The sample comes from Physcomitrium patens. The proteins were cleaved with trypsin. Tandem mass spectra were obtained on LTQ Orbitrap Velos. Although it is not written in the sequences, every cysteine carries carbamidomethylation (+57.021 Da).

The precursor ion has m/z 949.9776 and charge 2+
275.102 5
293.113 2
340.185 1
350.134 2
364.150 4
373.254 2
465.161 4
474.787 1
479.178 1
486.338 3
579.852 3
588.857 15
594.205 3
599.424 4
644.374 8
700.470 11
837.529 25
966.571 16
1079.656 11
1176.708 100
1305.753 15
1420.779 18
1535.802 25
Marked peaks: 373.254 is y3+ | 486.338 is y4+ | 599.424 is y5+ | 700.470 is y6+ | 837.529 is y7+ | 966.571 is y8+ | 1079.656 is y9+ | 1176.708 is y10+ | 588.857 is y10++ | 1305.753 is y11+ | 1420.779 is y12+ | 1535.802 is y13+ | 293.113 is b2+ | 364.150 is b3+ | 479.178 is b4+ | 594.205 is b5+ | 474.787 is y8-H2O++ | 579.852 is y10-H2O++ | 644.374 is y11-H2O++ | 275.102 is b2-H2O+ | 340.185 is internal-EPL | 350.134 is internal-YAD | 465.161 is internal-YADD
Possible sequences:
1. [Acetyl]-SYADDEPLEHTLLVVR (99%)
Modifications: acetylation on the N-terminus | Elemental formula: C84H131N21O29 | Matched intensity: 100% | Bond coverage: 12 of 15 | Species: Physcomitrium patens | Precursor neutral mass: 1897.941 Da